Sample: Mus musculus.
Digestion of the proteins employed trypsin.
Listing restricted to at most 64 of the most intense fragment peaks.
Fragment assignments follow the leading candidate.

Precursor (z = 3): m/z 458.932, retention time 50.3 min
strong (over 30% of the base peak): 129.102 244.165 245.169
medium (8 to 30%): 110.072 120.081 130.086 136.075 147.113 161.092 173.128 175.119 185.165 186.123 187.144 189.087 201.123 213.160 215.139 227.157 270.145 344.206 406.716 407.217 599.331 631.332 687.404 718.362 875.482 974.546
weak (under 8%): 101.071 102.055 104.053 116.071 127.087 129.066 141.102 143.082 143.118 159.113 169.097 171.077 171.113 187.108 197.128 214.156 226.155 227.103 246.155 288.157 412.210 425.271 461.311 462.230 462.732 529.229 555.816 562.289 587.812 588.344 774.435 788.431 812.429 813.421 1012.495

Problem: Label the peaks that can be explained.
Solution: 147.113 [y1], 461.311 [y4], 687.404 [y6], 344.206 [y6²⁺], 774.435 [y7], 875.482 [y8], 974.546 [y9], 189.087 [b2], 288.157 [b3], 129.102 [y1-H2O], 130.086 [y1-NH3], 171.077 [b2-H2O], 270.145 [b3-H2O], 161.092 [a2], 102.055 [imm. E]

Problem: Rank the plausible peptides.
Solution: TSVIVTSPESVKK 0.99

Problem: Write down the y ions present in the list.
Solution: y1, y4, y6, y7, y8 and y9.

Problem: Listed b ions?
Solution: b2 and b3.

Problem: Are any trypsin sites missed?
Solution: 1 altogether: after K12.

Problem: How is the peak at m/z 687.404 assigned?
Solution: The peak at m/z 687.404 is the ion y6, which here means the last 6 residues (PESVKK), charge 1+.